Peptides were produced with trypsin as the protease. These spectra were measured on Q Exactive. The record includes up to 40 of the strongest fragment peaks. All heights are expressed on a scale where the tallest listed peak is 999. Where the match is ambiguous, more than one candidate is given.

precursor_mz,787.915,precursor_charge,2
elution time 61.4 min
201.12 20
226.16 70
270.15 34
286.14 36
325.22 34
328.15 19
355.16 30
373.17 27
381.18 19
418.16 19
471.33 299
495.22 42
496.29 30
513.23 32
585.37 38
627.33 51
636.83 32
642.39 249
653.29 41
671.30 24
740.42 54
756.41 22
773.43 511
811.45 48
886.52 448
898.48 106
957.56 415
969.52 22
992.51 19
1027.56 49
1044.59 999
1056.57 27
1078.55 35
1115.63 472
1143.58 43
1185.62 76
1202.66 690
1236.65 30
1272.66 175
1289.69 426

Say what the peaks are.
201.12  internal LS
226.16  internal PK
286.14  b3
325.22  internal PKV
355.16  b4-H2O
373.17  b4
471.33  y4
513.23  b6-H2O
585.37  y5
636.83  y13-NH3++
642.39  y6
671.30  b8-H2O
756.41  y7-NH3
773.43  y7
886.52  y8
957.56  y9
1027.56  y10-NH3
1044.59  y10
1115.63  y11
1185.62  y12-NH3
1202.66  y12
1272.66  y13-NH3
1289.69  y13

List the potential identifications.
GDLSSASAIMGNPKVK [99%]